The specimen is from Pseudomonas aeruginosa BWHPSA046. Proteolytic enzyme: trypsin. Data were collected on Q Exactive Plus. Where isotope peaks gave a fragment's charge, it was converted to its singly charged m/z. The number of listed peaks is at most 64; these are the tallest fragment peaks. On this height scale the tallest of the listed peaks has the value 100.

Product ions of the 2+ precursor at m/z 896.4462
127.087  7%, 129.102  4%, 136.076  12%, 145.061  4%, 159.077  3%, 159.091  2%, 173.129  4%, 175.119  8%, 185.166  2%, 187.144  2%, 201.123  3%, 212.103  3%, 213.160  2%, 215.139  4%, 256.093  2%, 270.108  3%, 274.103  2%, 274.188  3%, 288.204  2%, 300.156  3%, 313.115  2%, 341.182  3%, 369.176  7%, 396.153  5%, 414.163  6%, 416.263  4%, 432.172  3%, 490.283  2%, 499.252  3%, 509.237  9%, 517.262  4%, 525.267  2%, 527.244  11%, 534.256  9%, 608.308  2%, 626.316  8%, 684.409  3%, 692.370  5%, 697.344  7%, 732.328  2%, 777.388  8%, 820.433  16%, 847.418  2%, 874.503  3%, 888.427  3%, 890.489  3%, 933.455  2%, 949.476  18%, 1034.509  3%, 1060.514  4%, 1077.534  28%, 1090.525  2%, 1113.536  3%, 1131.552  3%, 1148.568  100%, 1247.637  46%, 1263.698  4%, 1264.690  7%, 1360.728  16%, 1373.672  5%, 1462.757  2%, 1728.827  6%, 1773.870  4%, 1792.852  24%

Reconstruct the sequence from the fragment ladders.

The precursor m/z of 896.4462 at charge 2+ translates to a neutral mass of 1790.878 Da.

y series, C-terminal residue first, counted from water plus a proton (19.018):
y1 175.119: +156.101 = R
y2 288.204: +113.085 = L/I
y3 416.263: +128.059 = Q
y5 692.370: +276.107 = a gap (could be E + F, in either order)
y6 820.433: +128.063 = Q
y7 949.476: +129.043 = E
y8 1077.534: +128.058 = Q
y9 1148.568: +71.034 = A
y10 1247.637: +99.069 = V
y11 1360.728: +113.091 = L/I
Delta mass, final y ion to intact peptide (MH+): 431.16 = a gap, not read here

b ions: N-terminus first, starting mass one proton (1.007):
b2 159.077: +158.070 = a gap (could be A + S, or G + T, in either order)
b3 274.103: +115.026 = possibly D
b5 432.172: +158.069 = a gap (could be A + S, or G + T, in either order)

These steps get as far as [gap 158.070][gap 115.026][gap 158.069]LVAQEQ[gap 276.107]QLR, leaving the gaps open. L stands for leucine or isoleucine, which have the same mass.

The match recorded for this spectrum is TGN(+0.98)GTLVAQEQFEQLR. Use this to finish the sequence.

TG accounts for the 158.070 gap (calc. 158.069).
N(+0.98) accounts for the 115.026 gap (calc. 115.027).
GT accounts for the 158.069 gap (calc. 158.069).
FE accounts for the 276.107 gap (calc. 276.111).
Peptide mass: 1790.880 Da (calculated).

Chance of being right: 0.98
Peaks accounted for: 159.077: b2, 175.119: y1, 185.166: int LV-28, 187.144: int TL-28, 213.160: int LV, 215.139: int TL, 256.093: b3-18, 274.103: b3, 288.204: y2, 313.115: b4-18, 414.163: b5-18, 416.263: y3, 432.172: b5, 527.244: b6-18, 626.316: b7-18, 692.370: y5, 697.344: b8-18, 820.433: y6, 949.476: y7, 1060.514: y8-17, 1077.534: y8, 1131.552: y9-17, 1148.568: y9, 1247.637: y10, 1360.728: y11